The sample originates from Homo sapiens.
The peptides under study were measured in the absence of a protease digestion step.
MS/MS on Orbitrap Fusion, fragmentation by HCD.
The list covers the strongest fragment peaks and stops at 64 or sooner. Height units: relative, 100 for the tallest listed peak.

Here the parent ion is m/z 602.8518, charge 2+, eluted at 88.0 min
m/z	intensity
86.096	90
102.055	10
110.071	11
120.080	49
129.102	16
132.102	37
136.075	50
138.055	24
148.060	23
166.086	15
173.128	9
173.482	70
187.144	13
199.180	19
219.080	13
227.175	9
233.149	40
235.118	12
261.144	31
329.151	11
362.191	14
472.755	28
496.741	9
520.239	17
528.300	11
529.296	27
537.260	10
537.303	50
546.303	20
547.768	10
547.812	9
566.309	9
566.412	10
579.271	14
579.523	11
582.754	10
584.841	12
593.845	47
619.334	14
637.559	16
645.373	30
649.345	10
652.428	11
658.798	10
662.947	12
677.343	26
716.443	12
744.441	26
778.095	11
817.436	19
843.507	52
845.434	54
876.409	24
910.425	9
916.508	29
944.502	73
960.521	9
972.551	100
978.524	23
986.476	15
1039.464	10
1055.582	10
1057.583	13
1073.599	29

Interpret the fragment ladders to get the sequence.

The 2+ precursor ion, m/z 602.8518, has neutral mass 1203.689 Da.

From the C-terminus, the y series, with water plus one proton (19.018) as its origin:
y1 132.102: +113.084 = L/I
y2 233.149: +101.047 = T
y3 362.191: +129.042 = E
y ion 978.524: +616.333 = an unassigned stretch
From the end of the y ladder to the whole peptide (MH+): 226.17 = perhaps L/I + L/I

b series, read from the N-terminus, starting from a proton (1.007):
b2 227.175: +226.168 = perhaps L/I + L/I
b ion 645.373: +418.198 = an unassigned stretch
b ion 744.441: +99.068 = V
b ion 843.507: +99.066 = V
b ion 972.551: +129.044 = E
b ion 1073.599: +101.048 = T
Delta (MH+ - H2O - last b): 113.09 = L/I

Together the steps give {226.168}{418.198}VVETL, with each open stretch written as its mass. Read L as L or I.

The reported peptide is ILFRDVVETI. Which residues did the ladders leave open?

IL weighs 226.168, for the gap of 226.168.
FRD weighs 418.196, for the gap of 418.198.
Its calculated mass is 1203.686 Da, and the precursor gives 1203.689.

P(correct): 0.99
Ion assignments:
- Imm-L/I, 86.096
- Imm-E, 102.055
- Imm-F, 120.080
- y1, 132.102
- a2, 199.180
- b2, 227.175
- y2, 233.149
- y3, 362.191
- b9-H2O²⁺, 528.300
- b9²⁺, 537.303
- y9²⁺, 546.303
- precursor-H2O²⁺, 593.845
- b5, 645.373
- a6, 716.443
- b6, 744.441
- b7, 843.507
- y8-H2O, 960.521
- b8, 972.551
- y8, 978.524
- b9-H2O, 1055.582
- b9, 1073.599